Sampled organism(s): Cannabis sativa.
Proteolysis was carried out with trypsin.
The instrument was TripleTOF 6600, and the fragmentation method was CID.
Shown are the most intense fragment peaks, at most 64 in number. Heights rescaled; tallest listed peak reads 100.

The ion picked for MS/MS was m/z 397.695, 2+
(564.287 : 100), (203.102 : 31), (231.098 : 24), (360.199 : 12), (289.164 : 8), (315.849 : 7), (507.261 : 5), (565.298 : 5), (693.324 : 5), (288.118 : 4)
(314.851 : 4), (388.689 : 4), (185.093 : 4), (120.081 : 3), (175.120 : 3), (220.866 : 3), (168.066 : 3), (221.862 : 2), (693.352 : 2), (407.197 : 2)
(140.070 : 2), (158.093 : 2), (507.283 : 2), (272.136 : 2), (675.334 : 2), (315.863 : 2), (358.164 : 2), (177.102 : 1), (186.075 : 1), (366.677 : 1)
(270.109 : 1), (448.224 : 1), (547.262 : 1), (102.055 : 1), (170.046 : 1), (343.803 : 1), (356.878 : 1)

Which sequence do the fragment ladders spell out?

Precursor at m/z 397.695 and 2+, hence neutral mass 793.375 Da.

In the y series, reading runs from the C-terminus and begins at water plus a proton (19.018):
y1 175.120: +156.102 = R
y 289.164: +114.044 = perhaps N, or G + G
y 360.199: +71.035 = A
y 507.261: +147.062 = F
y 564.287: +57.026 = G
y 693.324: +129.037 = E
End of the y ladder to MH+: 101.06 = T

b ions in order from the N-terminus, measured from a proton (1.007):
b2 231.098: +230.091 = a gap that could be E + T, or M + V
b3 288.118: +57.020 = G

The steps fix TEGFA(114.044 Da)R, where a mass stands for residues that they leave open.

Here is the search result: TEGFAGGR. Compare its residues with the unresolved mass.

GG weighs 114.043, for the gap of 114.044.
Calculated mass 793.372 Da; observed 793.375 Da.

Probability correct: 99%
Peak annotations:
102.055 → imm E
120.081 → imm F
158.093 → y1-NH3
175.120 → y1
203.102 → a2
231.098 → b2
270.109 → b3-H2O
272.136 → y3-NH3
288.118 → b3
289.164 → y3
360.199 → y4
388.689 → precursor-H2O^2
507.261 → y5
547.262 → y6-NH3
564.287 → y6
675.334 → y7-H2O
693.324 → y7